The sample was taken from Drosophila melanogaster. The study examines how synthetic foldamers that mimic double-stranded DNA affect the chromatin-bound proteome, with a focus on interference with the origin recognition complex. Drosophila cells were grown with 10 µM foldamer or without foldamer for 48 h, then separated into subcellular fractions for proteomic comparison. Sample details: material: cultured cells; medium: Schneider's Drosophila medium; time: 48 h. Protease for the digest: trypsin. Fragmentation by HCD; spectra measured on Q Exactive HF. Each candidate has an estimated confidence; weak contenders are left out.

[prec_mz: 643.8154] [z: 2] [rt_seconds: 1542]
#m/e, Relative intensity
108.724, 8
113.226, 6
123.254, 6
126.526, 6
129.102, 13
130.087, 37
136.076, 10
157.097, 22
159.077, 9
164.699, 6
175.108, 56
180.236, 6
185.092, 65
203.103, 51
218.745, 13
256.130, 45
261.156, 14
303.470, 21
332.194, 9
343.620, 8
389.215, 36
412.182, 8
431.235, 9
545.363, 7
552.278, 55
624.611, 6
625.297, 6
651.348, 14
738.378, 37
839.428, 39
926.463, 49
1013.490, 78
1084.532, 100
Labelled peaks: 261.156 y(2) +NK, 332.194 y(3) +A, 389.215 y(4) +G, 552.278 y(5) +Y, 651.348 y(6) +V, 738.378 y(7) +S, 839.428 y(8) +T, 926.463 y(9) +S, 1013.490 y(10) +S, 1084.532 y(11) +A, 203.103 b(2) +TT, 129.102 y(1)-H2O, 130.087 y(1)-NH3, 185.092 b(2)-H2O, 256.130 b(3)-H2O, 175.108 a(2), 159.077 internal-AS, 136.076 imm Y
Best candidate: TTASSTSVYGANK (0.99)
Elemental formula: C53H87N15O22
Mass error: +1.0 ppm
Share of listed intensity explained: 84%
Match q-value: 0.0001
Protein match: 205 kDa microtubule-associated protein (Map205, P23226)
Species: Drosophila melanogaster
Measured neutral mass: 1285.616 Da
Stretches of unproven order: N12-K13